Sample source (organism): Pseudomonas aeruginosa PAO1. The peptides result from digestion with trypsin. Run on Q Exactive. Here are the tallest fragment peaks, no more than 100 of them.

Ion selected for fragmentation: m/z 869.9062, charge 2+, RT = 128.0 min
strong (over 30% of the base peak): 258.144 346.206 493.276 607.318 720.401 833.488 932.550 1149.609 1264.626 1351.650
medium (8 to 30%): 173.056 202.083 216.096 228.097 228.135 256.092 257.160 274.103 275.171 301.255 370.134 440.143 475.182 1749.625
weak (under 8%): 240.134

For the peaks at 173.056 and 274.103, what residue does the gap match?
A difference of 101.047 is observed; it matches threonine (T), residue mass 101.048.

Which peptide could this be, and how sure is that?
DGTNSDGC(cam)VILNFAQK
Match confidence: very high
Alternative assignments: none in contention

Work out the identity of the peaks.
275.171 = y2, 346.206 = y3, 493.276 = y4, 607.318 = y5, 720.401 = y6, 833.488 = y7, 932.550 = y8, 1149.609 = y10, 1264.626 = y11, 1351.650 = y12, 173.056 = b2, 274.103 = b3, 475.182 = b5, 257.160 = y2-H2O, 258.144 = y2-NH3, 256.092 = b3-H2O, 370.134 = b4-H2O, 202.083 = internal NS, 216.096 = internal TN, 228.135 = internal LN

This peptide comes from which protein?
Phosphoenolpyruvate carboxykinase (ATP) (pckA, Q9HTZ7), residues 155 to 170.